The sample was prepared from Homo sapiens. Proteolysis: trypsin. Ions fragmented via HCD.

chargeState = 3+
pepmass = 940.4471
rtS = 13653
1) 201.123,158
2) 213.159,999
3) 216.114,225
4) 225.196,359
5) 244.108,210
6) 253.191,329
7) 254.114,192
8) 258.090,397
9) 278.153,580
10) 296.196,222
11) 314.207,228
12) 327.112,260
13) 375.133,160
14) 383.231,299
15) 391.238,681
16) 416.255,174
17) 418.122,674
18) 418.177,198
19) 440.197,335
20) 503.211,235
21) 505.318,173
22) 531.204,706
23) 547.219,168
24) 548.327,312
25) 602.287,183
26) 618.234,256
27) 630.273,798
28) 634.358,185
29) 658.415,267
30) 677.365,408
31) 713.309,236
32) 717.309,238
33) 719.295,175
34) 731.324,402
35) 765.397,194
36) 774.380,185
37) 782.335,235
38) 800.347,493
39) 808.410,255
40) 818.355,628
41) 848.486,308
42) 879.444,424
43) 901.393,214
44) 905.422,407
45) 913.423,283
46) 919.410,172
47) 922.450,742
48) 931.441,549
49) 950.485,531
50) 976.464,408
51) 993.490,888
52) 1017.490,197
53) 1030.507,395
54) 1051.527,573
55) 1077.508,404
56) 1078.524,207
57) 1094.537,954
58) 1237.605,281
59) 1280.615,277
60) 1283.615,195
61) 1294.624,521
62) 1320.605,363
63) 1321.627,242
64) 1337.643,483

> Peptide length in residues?
Its length is 24 residues.

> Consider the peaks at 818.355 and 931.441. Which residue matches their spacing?
The gap equals 113.086 and corresponds to leucine or isoleucine (L/I), which has a residue mass of 113.084.

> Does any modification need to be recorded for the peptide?
Yes, report carbamidomethylation on C6, carbamidomethylation on C7 and citrullination on R21.

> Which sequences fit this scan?
LVTSPC(+57.02)C(+57.02)IVTSTYGWTANMER(+0.98)IMK - 0.99

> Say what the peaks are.
201.123 internal VT, 213.159 b2, 216.114 internal GW-CO, 244.108 internal GW, 258.090 internal PC(+57.02), 278.153 y2, 296.196 b3-H2O, 314.207 b3, 375.133 internal NME, 383.231 b4-H2O, 391.238 y3, 418.122 internal PC(+57.02)C(+57.02), 418.177 internal MER(+0.98), 531.204 internal PC(+57.02)C(+57.02)I, 548.327 y4, 630.273 internal PC(+57.02)C(+57.02)IV, 677.365 y5, 731.324 internal PC(+57.02)C(+57.02)IVT, 800.347 b7-H2O, 808.410 y6, 818.355 b7, 905.422 y7-NH3, 913.423 b8-H2O, 922.450 y7, 931.441 b8, 976.464 y8-NH3, 993.490 y8, 1030.507 b9, 1077.508 y9-NH3, 1094.537 y9, 1280.615 y10, 1320.605 y11-NH3, 1337.643 y11

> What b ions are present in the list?
b2, b3, b7, b8 and b9.

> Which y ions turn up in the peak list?
y2, y3, y4, y5, y6, y7, y8, y9, y10 and y11.

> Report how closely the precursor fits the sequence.
The error is +1.2 ppm relative to the theoretical m/z of 940.4460.